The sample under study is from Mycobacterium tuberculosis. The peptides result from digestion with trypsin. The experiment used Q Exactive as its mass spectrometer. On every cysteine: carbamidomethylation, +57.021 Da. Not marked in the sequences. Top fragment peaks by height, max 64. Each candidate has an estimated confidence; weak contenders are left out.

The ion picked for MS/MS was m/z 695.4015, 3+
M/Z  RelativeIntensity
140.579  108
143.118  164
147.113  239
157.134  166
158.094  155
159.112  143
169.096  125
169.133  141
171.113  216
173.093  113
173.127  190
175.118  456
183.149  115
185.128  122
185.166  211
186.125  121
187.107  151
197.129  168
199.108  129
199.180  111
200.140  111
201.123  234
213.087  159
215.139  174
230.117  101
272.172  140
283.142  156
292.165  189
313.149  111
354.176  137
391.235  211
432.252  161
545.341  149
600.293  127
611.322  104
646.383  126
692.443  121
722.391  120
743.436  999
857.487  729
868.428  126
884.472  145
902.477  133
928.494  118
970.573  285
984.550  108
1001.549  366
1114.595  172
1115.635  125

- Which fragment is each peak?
  175.118	y1
432.252	y4
545.341	y5
646.383	y6
743.436	y7
857.487	y8
970.573	y9
292.165	b2
391.235	b3
902.477	b9
1001.549	b10
158.094	y1-17
884.472	b9-18
143.118	AV-28 internal
169.096	PA internal
169.133	VP-28 internal
171.113	AV internal
197.129	VP internal
199.108	PT internal
215.139	TL internal
283.142	PAN internal
313.149	NPT internal
354.176	PANA internal

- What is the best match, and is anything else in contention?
  YKVPANASAVILNPTLVASR
Est. probability: 99%